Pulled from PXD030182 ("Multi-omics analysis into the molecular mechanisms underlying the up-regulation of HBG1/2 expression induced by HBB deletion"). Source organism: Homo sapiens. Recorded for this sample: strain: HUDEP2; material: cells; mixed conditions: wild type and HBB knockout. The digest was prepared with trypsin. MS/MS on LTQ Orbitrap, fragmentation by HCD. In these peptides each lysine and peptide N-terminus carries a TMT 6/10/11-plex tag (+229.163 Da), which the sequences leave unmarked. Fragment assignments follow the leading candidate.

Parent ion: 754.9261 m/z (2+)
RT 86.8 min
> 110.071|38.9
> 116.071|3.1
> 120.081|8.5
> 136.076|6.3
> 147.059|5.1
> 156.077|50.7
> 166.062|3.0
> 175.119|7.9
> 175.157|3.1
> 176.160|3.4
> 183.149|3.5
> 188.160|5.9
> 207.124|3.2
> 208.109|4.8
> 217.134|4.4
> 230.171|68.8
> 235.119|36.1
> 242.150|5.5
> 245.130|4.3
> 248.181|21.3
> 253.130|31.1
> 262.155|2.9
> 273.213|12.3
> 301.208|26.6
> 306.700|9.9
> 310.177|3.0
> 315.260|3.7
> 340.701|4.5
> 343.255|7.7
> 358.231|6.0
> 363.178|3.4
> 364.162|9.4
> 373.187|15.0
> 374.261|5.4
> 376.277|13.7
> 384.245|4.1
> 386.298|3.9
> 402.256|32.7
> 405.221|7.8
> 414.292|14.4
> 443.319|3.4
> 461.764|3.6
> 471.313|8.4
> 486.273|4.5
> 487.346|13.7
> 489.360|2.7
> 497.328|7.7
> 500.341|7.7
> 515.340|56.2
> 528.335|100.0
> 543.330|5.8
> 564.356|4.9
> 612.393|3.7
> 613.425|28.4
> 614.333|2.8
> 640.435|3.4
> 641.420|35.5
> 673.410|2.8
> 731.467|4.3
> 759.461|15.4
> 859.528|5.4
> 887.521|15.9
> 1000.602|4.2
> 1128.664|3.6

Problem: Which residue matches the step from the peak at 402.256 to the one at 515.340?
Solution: Gap of 113.084 observed, consistent with residue mass 113.084 for leucine or isoleucine (L/I).

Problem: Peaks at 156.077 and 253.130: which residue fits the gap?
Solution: That is a gap of 97.053, so it matches proline (P) (residue mass 97.053).

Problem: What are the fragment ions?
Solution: 156.08 (y1 +H) | 253.13 (y2 +P) | 301.21 (b1 +A) | 402.26 (b2 +T) | 515.34 (b3 +I) | 612.39 (b4 +P) | 759.46 (b5 +F) | 887.52 (b6 +Q) | 1000.60 (b7 +L) | 1128.66 (b8 +Q) | 235.12 (y2-H2O) | 363.18 (y3-H2O) | 364.16 (y3-NH3) | 384.25 (b2-H2O) | 497.33 (b3-H2O) | 273.21 (a1) | 374.26 (a2) | 487.35 (a3) | 731.47 (a5) | 859.53 (a6) | 217.13 (internal PF-CO) | 242.15 (internal QL) | 245.13 (internal PF) | 373.19 (internal PFQ) | 486.27 (internal IPFQ) | 614.33 (internal PFQLQ) | 110.07 (immonium H) | 120.08 (immonium F) | 230.17 (whole tag)

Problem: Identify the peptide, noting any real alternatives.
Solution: ATIPFQLQQPH, secure, 99%

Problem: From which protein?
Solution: Protein FAM117A (FAM117A, Q9C073), residues 46 to 56.

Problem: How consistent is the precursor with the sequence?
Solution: Calc. m/z 754.9248, error +1.8 ppm.

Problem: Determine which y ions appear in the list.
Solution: y1 and y2.

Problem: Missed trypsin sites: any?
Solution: Zero.